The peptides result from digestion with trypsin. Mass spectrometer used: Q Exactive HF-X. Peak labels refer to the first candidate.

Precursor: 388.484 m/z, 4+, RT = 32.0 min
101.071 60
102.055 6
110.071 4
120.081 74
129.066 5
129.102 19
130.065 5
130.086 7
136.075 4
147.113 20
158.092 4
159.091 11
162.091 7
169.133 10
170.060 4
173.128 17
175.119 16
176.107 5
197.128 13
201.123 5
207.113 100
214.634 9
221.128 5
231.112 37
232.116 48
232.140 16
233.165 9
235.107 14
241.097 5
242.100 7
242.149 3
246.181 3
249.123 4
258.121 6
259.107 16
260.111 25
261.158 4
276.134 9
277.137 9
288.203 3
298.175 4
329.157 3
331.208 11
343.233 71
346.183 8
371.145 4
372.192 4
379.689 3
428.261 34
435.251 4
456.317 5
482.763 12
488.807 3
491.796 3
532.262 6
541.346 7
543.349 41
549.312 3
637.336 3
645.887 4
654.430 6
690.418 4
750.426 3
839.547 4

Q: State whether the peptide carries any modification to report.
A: Yes, this peptide carries carbamidomethylation on K7.

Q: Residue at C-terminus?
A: R (arginine).

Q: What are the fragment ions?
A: 110.071 is imm H; 120.081 is imm F; 158.092 is y1-NH3; 175.119 is y1; 214.634 is y4(2+); 232.140 is y2; 233.165 is a2; 261.158 is b2; 331.208 is y3; 428.261 is y4; 488.807 is y8(2+); 541.346 is y5; 645.887 is y11(2+); 654.430 is y6; 839.547 is y7

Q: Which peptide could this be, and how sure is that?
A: IFTVNHK[Carbamidomethyl]LLPVGR (prob. 85%)

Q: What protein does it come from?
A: Complement C3 (C3, P01024, Homo sapiens), residues 149 to 161.

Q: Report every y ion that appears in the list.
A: y1, y2, y3, y4, y5, y6, y7, y8 and y11.